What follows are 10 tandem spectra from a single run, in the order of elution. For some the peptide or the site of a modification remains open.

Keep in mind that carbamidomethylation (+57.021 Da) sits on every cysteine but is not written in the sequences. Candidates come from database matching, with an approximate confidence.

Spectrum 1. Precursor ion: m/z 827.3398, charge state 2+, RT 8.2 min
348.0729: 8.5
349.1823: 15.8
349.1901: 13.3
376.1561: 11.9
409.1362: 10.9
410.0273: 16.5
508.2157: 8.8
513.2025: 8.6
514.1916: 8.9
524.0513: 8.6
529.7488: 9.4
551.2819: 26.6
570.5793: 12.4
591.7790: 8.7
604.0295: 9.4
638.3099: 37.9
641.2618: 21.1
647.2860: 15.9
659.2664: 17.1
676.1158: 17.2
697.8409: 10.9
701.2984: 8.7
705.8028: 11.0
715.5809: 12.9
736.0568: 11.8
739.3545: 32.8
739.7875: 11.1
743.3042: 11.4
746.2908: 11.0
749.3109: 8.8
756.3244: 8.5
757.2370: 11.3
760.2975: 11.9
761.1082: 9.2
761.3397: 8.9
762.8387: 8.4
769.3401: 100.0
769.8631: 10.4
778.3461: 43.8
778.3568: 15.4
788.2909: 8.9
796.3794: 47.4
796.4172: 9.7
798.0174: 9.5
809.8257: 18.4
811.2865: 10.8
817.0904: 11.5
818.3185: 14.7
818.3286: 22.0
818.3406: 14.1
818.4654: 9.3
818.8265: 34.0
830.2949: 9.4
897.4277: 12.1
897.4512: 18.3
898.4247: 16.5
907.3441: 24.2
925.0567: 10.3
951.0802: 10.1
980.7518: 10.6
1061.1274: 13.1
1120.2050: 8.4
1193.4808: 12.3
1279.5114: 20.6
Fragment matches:
mz,ion
349.18,y3
551.28,y5
638.31,y6
739.35,y7
796.38,y8
897.43,y9
1279.51,y12
757.24,b7
778.36,y8-18
739.79,y14-17^2
659.27,b7-98
778.35,prec-98^2
818.33,prec-18^2
818.83,prec-17^2
Proposed peptide: TGSESS[Phospho]QTGTSTTSSR, 55%; TGSES[Phospho]SQTGTSTTSSR, 35%

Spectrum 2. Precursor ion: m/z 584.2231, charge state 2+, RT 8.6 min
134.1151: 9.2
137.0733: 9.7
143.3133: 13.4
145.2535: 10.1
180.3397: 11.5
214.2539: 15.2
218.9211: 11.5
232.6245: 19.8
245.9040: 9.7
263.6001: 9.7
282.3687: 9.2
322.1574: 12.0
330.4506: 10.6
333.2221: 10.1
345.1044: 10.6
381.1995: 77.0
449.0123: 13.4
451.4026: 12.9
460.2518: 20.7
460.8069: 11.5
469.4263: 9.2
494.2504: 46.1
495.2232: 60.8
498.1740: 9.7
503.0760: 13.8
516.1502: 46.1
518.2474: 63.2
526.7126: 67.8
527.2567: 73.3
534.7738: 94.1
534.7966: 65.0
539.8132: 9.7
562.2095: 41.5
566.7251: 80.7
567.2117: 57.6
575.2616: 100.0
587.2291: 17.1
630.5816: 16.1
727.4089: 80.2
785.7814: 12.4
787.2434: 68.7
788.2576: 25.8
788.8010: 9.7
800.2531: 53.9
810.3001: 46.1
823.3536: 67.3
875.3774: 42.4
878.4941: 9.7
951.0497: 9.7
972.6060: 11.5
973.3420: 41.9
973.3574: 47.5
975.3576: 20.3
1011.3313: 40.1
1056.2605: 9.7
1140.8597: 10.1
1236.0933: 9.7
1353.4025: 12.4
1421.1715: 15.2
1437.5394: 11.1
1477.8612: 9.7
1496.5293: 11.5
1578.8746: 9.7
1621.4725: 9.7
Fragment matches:
mz,ion
787.24,y6
1011.33,y8
381.20,b3
Proposed peptide: RHSCPWT[Phospho]GS, 70%

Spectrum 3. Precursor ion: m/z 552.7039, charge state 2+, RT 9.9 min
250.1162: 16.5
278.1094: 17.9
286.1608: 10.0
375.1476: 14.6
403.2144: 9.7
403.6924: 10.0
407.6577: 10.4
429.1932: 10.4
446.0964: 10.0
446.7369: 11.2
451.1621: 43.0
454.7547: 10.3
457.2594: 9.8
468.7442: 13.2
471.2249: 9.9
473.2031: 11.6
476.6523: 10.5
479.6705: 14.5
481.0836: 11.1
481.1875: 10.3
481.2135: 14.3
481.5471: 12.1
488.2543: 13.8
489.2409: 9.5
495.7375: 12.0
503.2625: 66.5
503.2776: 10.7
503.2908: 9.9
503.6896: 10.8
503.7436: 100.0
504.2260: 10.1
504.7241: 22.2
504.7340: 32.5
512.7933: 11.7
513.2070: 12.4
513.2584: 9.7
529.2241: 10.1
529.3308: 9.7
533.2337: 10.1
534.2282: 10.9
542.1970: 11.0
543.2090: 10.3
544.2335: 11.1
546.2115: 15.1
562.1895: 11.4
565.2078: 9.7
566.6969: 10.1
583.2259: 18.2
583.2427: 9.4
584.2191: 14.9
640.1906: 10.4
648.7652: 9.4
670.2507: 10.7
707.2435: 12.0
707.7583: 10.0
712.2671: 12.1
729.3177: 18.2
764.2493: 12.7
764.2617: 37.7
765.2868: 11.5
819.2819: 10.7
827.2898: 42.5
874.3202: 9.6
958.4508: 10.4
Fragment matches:
mz,ion
583.23,y5
712.27,y6
827.29,y7
278.11,b2
565.21,y5-18
729.32,y7-98
250.12,a2
Proposed peptide: NYDESGS[Phospho]PR, 70%; NYDES[Phospho]GSPR, 20%

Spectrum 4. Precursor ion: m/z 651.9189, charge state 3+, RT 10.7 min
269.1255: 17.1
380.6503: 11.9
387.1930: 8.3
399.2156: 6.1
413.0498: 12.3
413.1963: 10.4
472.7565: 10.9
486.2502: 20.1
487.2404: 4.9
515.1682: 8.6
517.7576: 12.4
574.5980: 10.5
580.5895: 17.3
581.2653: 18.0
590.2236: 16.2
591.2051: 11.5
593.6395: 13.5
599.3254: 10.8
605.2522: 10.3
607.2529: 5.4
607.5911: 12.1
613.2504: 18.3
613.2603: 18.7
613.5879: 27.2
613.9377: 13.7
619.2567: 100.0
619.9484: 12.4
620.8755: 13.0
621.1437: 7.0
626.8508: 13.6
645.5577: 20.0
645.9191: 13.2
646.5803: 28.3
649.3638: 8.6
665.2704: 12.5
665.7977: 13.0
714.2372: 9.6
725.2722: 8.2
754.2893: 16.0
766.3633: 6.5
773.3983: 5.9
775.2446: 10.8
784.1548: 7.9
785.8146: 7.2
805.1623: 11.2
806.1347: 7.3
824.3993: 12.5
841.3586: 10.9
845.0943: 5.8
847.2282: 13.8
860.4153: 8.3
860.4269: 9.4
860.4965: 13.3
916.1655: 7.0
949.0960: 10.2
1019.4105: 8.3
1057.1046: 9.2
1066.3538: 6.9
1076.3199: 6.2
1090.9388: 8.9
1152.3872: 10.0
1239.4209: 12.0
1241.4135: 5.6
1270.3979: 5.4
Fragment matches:
mz,ion
399.22,y3
486.25,y4
599.33,y5
773.40,y7
387.19,y7^2
860.43,y8
725.27,b6
785.81,y15-98^2
269.13,b2-17
1076.32,b9-18
619.26,prec-98^3
645.92,prec-18^3
Proposed peptide: ERGS[Phospho]QSS[Phospho]DSSSSLSSHR, 35%; ERGSQS[Phospho]S[Phospho]DSSSSLSSHR, 25%; ERGS[Phospho]QSSDS[Phospho]SSSLSSHR, 10%; ERGSQS[Phospho]SDS[Phospho]SSSLSSHR, 5%

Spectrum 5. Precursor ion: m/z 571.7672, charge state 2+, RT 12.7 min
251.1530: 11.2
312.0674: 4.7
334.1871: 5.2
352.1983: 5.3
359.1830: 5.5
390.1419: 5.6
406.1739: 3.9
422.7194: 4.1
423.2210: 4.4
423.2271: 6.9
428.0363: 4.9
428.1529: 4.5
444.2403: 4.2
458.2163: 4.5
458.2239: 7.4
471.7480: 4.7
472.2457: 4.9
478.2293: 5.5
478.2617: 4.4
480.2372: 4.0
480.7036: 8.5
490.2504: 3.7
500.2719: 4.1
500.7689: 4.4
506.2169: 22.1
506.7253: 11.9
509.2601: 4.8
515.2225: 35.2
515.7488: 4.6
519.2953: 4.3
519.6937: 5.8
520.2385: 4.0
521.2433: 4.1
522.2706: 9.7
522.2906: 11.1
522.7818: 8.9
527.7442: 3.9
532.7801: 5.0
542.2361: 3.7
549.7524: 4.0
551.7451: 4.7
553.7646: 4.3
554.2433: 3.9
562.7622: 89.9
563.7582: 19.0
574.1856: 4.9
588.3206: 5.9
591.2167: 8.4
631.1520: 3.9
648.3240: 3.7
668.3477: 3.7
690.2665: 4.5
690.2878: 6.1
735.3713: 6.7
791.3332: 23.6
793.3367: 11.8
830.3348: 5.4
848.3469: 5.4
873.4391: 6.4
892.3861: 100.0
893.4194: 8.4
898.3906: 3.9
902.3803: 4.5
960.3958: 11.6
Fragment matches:
mz,ion
390.14,y2
591.22,y4
690.29,y5
791.33,y6
892.39,y7
515.22,y8^2
251.15,b2
352.20,b3
574.19,y4-17
506.22,y8-18^2
334.19,b3-18
735.37,b7-18
522.78,prec-98^2
562.76,prec-18^2
Proposed peptide: IHTTVNSY[Phospho]K, 99%
Calculated mass: 1141.5169 Da

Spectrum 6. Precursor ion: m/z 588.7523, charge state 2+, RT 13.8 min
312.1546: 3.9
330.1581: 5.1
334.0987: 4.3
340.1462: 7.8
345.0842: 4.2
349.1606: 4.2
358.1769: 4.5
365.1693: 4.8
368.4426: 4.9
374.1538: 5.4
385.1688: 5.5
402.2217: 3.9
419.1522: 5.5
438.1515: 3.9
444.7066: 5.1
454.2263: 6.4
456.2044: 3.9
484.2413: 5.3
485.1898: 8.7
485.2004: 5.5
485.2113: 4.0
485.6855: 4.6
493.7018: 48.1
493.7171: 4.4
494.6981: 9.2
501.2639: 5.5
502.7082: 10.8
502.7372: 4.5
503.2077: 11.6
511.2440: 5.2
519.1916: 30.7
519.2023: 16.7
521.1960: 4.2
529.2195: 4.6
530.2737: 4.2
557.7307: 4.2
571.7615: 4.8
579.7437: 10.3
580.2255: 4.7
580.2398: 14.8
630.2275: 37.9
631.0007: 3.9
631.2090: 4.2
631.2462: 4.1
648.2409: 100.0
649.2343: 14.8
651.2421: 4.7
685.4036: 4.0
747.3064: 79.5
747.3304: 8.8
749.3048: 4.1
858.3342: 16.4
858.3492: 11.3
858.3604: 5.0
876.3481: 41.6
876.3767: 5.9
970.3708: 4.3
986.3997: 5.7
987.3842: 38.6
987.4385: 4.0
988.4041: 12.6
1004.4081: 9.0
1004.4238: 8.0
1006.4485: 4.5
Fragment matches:
mz,ion
519.19,y3
648.24,y4
747.31,y5
374.15,y5^2
876.35,y6
1004.41,y7
502.71,y7^2
630.23,y4-18
631.21,y4-17
858.33,y6-18
986.40,y7-18
987.38,y7-17
493.70,y7-18^2
529.22,y8-18^2
511.24,b5-18
579.74,prec-18^2
580.24,prec-17^2
345.08,int TY[Phospho]
503.21,y7^2 isotope
Proposed peptide: TAQEVETY[Phospho]R, 99%
Calculated mass: 1175.4860 Da

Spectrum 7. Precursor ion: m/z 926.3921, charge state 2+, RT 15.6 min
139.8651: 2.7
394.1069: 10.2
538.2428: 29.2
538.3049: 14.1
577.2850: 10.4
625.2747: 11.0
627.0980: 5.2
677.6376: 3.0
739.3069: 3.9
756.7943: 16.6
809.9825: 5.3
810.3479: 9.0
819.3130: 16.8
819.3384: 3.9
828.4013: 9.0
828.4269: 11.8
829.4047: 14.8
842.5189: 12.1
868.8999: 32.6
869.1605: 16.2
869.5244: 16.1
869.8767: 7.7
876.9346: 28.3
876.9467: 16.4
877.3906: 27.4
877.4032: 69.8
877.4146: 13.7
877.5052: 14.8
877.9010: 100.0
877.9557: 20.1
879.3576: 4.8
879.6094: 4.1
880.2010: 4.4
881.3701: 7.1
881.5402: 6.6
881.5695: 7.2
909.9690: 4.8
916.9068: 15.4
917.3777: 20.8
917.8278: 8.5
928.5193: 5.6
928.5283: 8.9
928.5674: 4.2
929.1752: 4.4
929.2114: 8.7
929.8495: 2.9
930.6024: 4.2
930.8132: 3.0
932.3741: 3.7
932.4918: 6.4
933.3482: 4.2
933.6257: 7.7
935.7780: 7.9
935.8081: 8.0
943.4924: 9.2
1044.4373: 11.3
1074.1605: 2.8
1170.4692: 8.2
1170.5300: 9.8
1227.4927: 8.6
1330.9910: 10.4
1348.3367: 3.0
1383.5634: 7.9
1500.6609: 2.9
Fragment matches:
mz,ion
538.24,y4
625.27,y5
1170.47,y10
810.35,b7
1227.49,b11
879.36,b8-18
1383.56,b13-98
877.39,prec-98^2
917.38,prec-18^2
Proposed peptide: S[Phospho]SARLSQSSQDSS[Phospho]PVR, 35%; SS[Phospho]ARLSQSSQDSS[Phospho]PVR, 25%; SSARLS[Phospho]QSSQDSS[Phospho]PVR, 10%; S[Phospho]SARLSQSSQDS[Phospho]SPVR, 10%

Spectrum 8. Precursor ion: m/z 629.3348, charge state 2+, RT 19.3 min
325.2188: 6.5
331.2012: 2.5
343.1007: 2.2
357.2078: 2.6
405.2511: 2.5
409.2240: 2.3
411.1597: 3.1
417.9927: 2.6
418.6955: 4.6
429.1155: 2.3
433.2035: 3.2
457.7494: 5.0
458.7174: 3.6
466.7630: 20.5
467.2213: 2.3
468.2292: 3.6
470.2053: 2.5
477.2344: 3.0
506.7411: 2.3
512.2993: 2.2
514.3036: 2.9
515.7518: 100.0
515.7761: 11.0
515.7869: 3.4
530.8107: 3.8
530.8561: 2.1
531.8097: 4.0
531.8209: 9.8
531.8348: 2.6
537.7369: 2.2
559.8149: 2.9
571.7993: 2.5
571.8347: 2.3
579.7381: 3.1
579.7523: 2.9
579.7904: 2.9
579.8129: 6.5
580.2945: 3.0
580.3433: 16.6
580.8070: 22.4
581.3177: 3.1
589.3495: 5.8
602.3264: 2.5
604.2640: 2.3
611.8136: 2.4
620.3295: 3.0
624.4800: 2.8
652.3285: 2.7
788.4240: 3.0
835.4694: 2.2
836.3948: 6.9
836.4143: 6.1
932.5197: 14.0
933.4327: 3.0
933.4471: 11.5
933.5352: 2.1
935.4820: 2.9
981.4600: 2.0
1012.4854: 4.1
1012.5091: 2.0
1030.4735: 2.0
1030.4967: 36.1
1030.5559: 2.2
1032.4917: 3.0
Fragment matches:
mz,ion
411.16,y3
836.39,y7
418.70,y7^2
933.45,y8
467.22,y8^2
1030.50,y9
515.75,y9^2
579.79,y10^2
325.22,b3
835.47,y8-98
458.72,y8-17^2
932.52,y9-98
1012.49,y9-18
466.76,y9-98^2
506.74,y9-18^2
530.81,y10-98^2
405.25,b4-17
580.34,prec-98^2
620.33,prec-18^2
580.29,y10^2 isotope
Proposed peptide: VKPPPQISPS[Phospho]K, 55%; VKPPPQIS[Phospho]PSK, 40%

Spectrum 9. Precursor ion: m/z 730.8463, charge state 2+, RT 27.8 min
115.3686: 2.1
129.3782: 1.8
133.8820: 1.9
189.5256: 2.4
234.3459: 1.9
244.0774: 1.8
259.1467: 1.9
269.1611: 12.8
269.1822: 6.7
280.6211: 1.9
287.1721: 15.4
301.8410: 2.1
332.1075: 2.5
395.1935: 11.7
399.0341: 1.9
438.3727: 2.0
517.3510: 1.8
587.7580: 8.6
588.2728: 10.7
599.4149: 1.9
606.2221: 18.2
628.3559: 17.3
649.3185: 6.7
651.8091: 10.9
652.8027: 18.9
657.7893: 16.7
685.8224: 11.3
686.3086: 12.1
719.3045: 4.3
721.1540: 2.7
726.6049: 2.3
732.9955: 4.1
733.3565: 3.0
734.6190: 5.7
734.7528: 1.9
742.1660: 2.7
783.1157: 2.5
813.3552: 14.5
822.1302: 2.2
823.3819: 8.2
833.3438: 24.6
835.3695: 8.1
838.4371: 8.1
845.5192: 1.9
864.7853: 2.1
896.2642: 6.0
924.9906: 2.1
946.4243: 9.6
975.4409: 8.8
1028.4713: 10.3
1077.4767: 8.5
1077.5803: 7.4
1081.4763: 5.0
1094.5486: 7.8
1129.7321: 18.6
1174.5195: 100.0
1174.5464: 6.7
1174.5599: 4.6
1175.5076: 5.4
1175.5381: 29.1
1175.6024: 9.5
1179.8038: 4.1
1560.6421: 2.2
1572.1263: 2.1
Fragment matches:
mz,ion
606.22,y4
719.30,y5
833.34,y6
946.42,y7
1077.48,y8
1174.52,y9
587.76,y9^2
651.81,y10^2
287.17,b3
628.36,b6
657.79,b11^2
269.16,b3-18
838.44,b8-17
1081.48,b9-17
Proposed peptide: TGKPMINLY[Phospho]TDK, 99%
Calculated mass: 1459.6782 Da

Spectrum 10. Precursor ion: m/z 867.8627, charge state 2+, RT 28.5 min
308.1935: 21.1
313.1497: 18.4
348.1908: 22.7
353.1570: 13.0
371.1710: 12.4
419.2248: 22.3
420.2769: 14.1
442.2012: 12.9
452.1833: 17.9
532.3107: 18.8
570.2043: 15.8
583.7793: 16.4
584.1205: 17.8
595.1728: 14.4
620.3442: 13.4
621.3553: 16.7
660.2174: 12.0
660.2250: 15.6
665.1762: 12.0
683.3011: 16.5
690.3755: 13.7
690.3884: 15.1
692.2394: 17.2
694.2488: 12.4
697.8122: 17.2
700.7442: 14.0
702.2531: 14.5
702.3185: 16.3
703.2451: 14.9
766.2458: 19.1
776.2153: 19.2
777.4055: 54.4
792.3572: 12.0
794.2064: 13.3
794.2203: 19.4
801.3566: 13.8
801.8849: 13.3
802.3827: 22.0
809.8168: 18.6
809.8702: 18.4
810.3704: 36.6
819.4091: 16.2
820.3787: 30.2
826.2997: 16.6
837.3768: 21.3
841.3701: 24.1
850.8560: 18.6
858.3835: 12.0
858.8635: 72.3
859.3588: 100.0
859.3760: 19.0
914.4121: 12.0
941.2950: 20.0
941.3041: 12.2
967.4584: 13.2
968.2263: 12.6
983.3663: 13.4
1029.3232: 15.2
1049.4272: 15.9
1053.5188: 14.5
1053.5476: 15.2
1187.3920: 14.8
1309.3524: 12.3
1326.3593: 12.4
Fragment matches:
mz,ion
348.19,y4
419.22,y5
532.31,y6
690.38,y8
777.41,y9
1053.52,y11
313.15,b3
595.17,b5
665.18,b6-17
794.22,b7-17
941.30,b8-17
858.86,prec-18^2
859.36,prec-17^2
Proposed peptide: QPSS[Phospho]DSEFSASLAGSGK, 55%; QPSSDS[Phospho]EFSASLAGSGK, 30%; QPS[Phospho]SDSEFSASLAGSGK, 15%

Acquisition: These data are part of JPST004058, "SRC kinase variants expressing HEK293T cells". The sample derives from Homo sapiens. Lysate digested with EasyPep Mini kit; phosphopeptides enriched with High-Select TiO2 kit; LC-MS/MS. Sample details: strain: HEK293T; material: cell lysate; extract: TiO2 phosphopeptide enrichment. The proteins underwent trypsin digestion.